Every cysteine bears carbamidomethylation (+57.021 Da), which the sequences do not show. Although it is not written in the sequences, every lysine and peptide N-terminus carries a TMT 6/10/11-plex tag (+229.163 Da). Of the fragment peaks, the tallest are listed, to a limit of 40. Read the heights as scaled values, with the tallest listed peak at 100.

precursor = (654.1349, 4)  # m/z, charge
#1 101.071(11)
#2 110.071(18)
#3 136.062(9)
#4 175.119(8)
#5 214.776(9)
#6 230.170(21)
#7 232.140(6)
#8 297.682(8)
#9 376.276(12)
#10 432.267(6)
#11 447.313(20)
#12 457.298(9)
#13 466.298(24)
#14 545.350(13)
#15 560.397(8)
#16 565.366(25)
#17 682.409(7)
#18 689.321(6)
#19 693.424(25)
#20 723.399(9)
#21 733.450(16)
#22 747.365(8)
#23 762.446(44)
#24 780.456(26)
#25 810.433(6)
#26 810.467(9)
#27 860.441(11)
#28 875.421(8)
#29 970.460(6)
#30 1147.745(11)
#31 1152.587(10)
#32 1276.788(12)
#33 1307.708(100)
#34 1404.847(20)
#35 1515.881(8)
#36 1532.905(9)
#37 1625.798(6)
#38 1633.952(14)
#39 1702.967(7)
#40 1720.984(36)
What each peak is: {"imm(Q)": 101.071, "imm(H)": 110.071, "cleaved tag": 230.170, "y(1)": 376.276, "y(2)": 447.313, "b(2)": 466.298, "y(3)": 560.397, "b(3)": 565.366, "b(4)": 693.424, "b(5)-H2O": 762.446, "b(5)": 780.456, "y(6)": 1147.745, "y(7)": 1276.788, "y(8)": 1404.847, "y(9)-NH3": 1515.881, "y(9)": 1532.905, "y(10)": 1633.952, "y(11)-H2O": 1702.967, "y(11)": 1720.984}
Proposed sequence: HVVQSISTQQEKETIAK 0.99
Modifications: only the fixed ones | Elemental formula: C106[13C]12H200N27[15N]3O35 | Precursor error: -0.0 ppm | Explained intensity: 57% | Cleavages seen: 13 of 16 | Protein match: ATP synthase peripheral stalk subunit b, mitochondrial (ATP5PB, P24539) | Location: 222-238 | Residues the ladder does not order: H1-V2, K12-T14

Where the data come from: Organism of origin: Homo sapiens. Conditions of this sample: material: esophageal biopsy; multiplexed: Barrett's esophagus, paired adjacent normal and non-Barrett's control biopsies. Protease used: trypsin. Analysis was carried out on Q Exactive HF-X. Fragment peaks have been charge-reduced to 1+ wherever their charge could be determined.